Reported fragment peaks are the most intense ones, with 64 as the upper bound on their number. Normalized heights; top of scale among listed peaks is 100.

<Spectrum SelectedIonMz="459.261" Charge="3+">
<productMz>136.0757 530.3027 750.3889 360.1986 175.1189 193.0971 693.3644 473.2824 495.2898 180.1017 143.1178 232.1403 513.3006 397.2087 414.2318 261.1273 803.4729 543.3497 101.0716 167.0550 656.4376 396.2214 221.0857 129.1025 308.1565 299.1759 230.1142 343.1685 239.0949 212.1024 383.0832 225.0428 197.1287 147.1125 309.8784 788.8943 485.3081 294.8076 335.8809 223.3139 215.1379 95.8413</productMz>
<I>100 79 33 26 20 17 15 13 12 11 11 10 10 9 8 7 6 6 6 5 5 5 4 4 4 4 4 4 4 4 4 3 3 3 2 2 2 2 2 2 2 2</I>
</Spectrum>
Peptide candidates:
1. QTIAVIGYGIQGR [high, 99%]
Calculated mass: 1374.7619 Da
Intensity explained: 77%
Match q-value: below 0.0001
Protein match: Ketol-acid reductoisomerase (NADP(+)) (ilvC, A0A060HPS6)
Position in protein: 19-31
Organism: Nitrososphaera viennensis
Measured neutral mass: 1374.761 Da
Order taken from the database: Q1-T2, I3-A4
Assigned peaks: 136.0757 Y immonium | 530.3027 y5 | 750.3889 y7 | 360.1986 y3 | 175.1189 y1 | 693.3644 y6 | 473.2824 y4 | 495.2898 b5-H2O | 232.1403 y2 | 513.3006 b5 | 397.2087 b4-NH3 | 414.2318 b4 | 101.0716 a1 | 396.2214 b4-H2O | 230.1142 b2 | 343.1685 y3-NH3 | 212.1024 b2-H2O | 197.1287 int TI-H2O | 485.3081 a5 | 215.1379 int TI

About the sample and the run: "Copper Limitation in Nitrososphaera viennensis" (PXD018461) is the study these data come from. Species of origin: Nitrososphaera viennensis EN76. The digestion used trypsin. The data come from Q Exactive Plus. Note that fragments of known charge are reported as if singly charged.